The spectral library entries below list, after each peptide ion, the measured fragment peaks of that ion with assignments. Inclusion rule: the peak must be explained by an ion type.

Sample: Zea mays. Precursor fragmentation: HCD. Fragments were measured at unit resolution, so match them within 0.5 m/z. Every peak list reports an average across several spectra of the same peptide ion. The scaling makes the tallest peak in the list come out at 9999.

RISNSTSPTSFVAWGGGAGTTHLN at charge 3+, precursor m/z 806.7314
159.07; 8387 <immonium W>
383.26; 3891 <y3+>
484.35; 2136 <y4+>
558.52; 1490 <b5+>
639.34; 2990 <b12++>
642.45; 3269 <y6+>
659.43; 2165 <b6+>
695.44; 1393 <y7-H2O+>
728.52; 1754 <b7-H2O+>
746.50; 7778 <b7+>
747.51; 2302 <b7+ iso1>
752.48; 3248 <y8-H2O+>
753.49; 1366 <y8-H2O+ iso1>
770.55; 2082 <y8+>
796.59; 1850 <b15++>
827.49; 5190 <y9+>
828.46; 1731 <y9+ iso1>
867.48; 1425 <y10-NH3+>
884.52; 9999 <y10+>
885.58; 3450 <y10+ iso1>
944.63; 1516 <b9+>
1009.56; 1562 <b21-H2O++>
1013.58; 4414 <b10-H2O+>
1031.66; 3250 <y21++ or b10+>
1070.59; 4646 <y11+>
1071.58; 2607 <y11+ iso1>
1141.66; 3020 <y12+>
1142.61; 2105 <y12+ iso1>
1150.67; 1590 <a11+>
1178.64; 5390 <b11+>
1179.65; 2388 <b11+ iso1>
1277.76; 3173 <b12+>
1278.71; 1847 <b12+ iso1>
1348.76; 7518 <b13+>
1349.80; 3796 <b13+ iso1>
Probability correct: 0.99

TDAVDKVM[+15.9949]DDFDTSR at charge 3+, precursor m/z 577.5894
120.14; 5734 <immonium F>
175.07; 7213 <y1+>
189.07; 5440 <a2+>
217.04; 9999 <b2+>
244.05; 5211 <y2-H2O+>
288.13; 3511 <b3+>
363.12; 4293 <y3+>
460.13; 2583 <y4-H2O+>
478.17; 2460 <y4+>
615.32; 4421 <y10++>
625.23; 4047 <y5+>
672.87; 5388 <y11++>
740.29; 2938 <y6+>
757.94; 8461 <y13++>
815.43; 3752 <y14++>
855.31; 2874 <y7+>
1002.33; 3264 <y8+>
1101.41; 2418 <y9+>
Probability correct: 0.99

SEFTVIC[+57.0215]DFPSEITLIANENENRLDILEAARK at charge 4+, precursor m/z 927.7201
189.06; 477 <a2+>
217.11; 1843 <b2+>
364.19; 743 <b3+>
427.28; 454 <y4-H2O+>
445.37; 543 <y4+>
447.24; 1957 <b4-H2O+>
465.30; 619 <b4+>
546.40; 1669 <b5-H2O+>
564.39; 643 <b5+>
800.60; 994 <y7+>
836.02; 612 <y14++>
870.78; 1338 <y23+++ or b15++>
893.23; 1900 <y15++>
985.34; 4511 <y17++>
1041.85; 2046 <y18++>
1081.56; 449 <b9-H2O+>
1092.37; 4199 <y19++>
1148.89; 2084 <y20++>
1213.44; 870 <y21++>
1256.91; 1626 <y22++>
1296.55; 975 <y23-H2O++ or y23-NH3++>
1305.50; 9999 <y23++>
1379.07; 1504 <y24++>
1436.55; 1875 <y25++>
1516.56; 674 <y26++>
Probability correct: 0.99